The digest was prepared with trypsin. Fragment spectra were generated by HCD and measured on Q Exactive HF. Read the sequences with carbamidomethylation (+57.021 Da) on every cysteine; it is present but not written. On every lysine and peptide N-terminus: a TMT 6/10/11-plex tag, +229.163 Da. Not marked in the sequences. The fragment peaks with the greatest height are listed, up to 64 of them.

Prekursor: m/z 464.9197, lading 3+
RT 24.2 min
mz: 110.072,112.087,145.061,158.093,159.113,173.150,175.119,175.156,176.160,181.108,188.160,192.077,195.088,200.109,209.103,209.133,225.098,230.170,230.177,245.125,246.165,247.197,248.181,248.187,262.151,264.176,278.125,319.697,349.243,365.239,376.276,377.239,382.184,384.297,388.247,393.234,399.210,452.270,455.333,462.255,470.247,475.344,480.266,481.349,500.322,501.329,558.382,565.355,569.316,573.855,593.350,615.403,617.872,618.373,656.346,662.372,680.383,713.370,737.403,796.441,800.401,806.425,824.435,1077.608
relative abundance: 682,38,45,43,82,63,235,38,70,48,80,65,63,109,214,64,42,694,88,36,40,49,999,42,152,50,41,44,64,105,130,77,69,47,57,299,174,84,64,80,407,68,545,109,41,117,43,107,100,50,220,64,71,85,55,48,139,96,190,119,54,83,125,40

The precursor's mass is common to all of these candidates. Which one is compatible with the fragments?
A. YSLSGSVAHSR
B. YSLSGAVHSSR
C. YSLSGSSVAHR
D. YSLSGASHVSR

(A)

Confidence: 0.99
Peak identities: [(110.072, "imm H"), (112.087, "imm R-NH3"), (145.061, "SG internal"), (158.093, "y1-NH3"), (175.119, "y1"), (181.108, "AH-CO internal"), (200.109, "y3 2+"), (209.103, "AH internal"), (225.098, "HS internal"), (230.170, "cleaved tag"), (245.125, "y2-NH3"), (262.151, "y2"), (365.239, "a1"), (382.184, "y3-NH3"), (393.234, "b1"), (399.210, "y3"), (452.270, "a2"), (462.255, "b2-H2O"), (470.247, "y4"), (480.266, "b2"), (565.355, "a3"), (569.316, "y5"), (593.350, "b3"), (656.346, "y6"), (662.372, "b4-H2O"), (680.383, "b4"), (713.370, "y7"), (737.403, "b5"), (796.441, "a6"), (800.401, "y8"), (806.425, "b6-H2O"), (824.435, "b6")]